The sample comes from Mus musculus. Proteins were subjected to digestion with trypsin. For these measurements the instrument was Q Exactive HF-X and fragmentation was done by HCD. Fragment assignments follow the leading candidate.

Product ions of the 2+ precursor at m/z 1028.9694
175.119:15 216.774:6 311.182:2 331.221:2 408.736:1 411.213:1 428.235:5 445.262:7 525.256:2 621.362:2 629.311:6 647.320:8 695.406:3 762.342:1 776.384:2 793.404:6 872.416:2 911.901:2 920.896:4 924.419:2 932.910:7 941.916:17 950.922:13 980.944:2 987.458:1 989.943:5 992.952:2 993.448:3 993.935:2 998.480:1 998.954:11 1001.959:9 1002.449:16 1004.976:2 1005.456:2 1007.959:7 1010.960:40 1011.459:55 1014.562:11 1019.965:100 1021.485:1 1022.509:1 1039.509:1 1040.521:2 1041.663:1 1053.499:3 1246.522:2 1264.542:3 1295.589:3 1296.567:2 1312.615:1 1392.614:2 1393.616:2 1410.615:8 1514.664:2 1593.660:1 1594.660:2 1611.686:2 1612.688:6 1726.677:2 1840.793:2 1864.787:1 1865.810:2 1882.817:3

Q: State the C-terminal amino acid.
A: Arginine (R)

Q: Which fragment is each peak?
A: y1 (175.119) | b3 (311.182) | y2 (331.221) | y3-17 (428.235) | y3 (445.262) | b6 (621.362) | y5-18 (629.311) | y5 (647.320) | y6 (762.342) | b8-17 (776.384) | b8 (793.404) | b17-18^2 (932.910) | b17^2 (941.916) | p-18^2 (1019.965) | b10 (1053.499) | y10-18 (1246.522) | y10 (1264.542) | b12 (1295.589) | b13-18 (1392.614) | b13-18 13C (1393.616) | b13 (1410.615) | b15-18 (1594.660) | b15 (1612.688) | b17-18 (1864.787) | b17-17 (1865.810) | b17 (1882.817)

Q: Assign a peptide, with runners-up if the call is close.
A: GPRPGRGDMEQNDSDNRR
Confidence: 99%

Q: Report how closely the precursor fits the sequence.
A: m/z (calc) = 1028.9699; error = -0.5 ppm.

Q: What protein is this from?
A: Ras GTPase-activating protein-binding protein 2 (G3bp2, P97379), residues 306 to 323.

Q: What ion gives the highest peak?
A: mz=1019.965; ion=p-18^2; description=the whole peptide after loss of water